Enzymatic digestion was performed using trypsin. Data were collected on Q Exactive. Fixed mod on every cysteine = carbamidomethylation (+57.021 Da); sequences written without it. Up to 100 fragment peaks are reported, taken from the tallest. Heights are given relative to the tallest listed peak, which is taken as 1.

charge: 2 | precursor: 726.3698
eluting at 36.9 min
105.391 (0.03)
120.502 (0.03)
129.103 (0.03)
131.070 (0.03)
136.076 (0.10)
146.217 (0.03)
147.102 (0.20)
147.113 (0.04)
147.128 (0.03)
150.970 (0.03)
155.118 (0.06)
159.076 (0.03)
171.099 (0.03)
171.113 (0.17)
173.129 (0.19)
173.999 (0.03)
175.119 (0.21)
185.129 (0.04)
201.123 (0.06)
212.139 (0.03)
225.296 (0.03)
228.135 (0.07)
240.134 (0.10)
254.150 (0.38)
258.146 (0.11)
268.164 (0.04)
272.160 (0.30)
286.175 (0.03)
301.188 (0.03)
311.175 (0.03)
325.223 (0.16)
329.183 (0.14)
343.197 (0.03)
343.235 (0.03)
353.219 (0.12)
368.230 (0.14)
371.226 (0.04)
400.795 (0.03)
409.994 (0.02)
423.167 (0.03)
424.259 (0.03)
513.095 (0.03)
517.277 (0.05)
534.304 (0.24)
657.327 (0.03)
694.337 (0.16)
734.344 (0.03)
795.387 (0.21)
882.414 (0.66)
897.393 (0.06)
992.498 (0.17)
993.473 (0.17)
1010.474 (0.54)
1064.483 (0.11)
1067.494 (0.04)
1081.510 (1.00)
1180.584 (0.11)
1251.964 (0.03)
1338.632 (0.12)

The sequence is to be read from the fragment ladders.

For precursor m/z 726.3698 and charge 2+: neutral mass 1450.725 Da.

The y series is read from the C-terminus and starts from water plus a proton (19.018):
y1 175.119: +156.101 = R
y? 534.304: +359.185 = a gap, left open
y? 694.337: +160.033 = C(+57.02)
y? 795.387: +101.050 = T
y? 882.414: +87.027 = S
y? 1010.474: +128.060 = Q
y? 1081.510: +71.036 = A
y? 1180.584: +99.074 = V
Delta (MH+ - last y): 271.15 = a gap, left open

The b-ion series, read from the N-terminus, with a start of 1.007 (one proton):
b2 171.113: +170.106 = a gap that fits A + V, or G + L/I (order open)
b3 272.160: +101.047 = T
b4 371.226: +99.066 = V

Sequence with mass gaps: [170.106]TVAQSTC[359.185]R.

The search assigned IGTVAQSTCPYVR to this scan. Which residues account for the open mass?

IG accounts for the 170.106 gap (calc. 170.106).
PYV accounts for the 359.185 gap (calc. 359.185).
Total: 1450.724 Da calculated, 1450.725 Da from the precursor.

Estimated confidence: 99%
Fragment ions: 136.076 imm Y, 159.076 GT internal, 171.113 b2, 173.129 TV-CO internal, 175.119 y1, 201.123 TV internal, 240.134 GTV-H2O internal, 254.150 b3-H2O, 258.146 GTV internal, 272.160 b3, 329.183 GTVA internal, 343.235 a4, 353.219 b4-H2O, 371.226 b4, 424.259 b5-H2O, 517.277 y4-NH3, 534.304 y4, 694.337 y5, 795.387 y6, 882.414 y7, 1010.474 y8, 1064.483 y9-NH3, 1081.510 y9, 1180.584 y10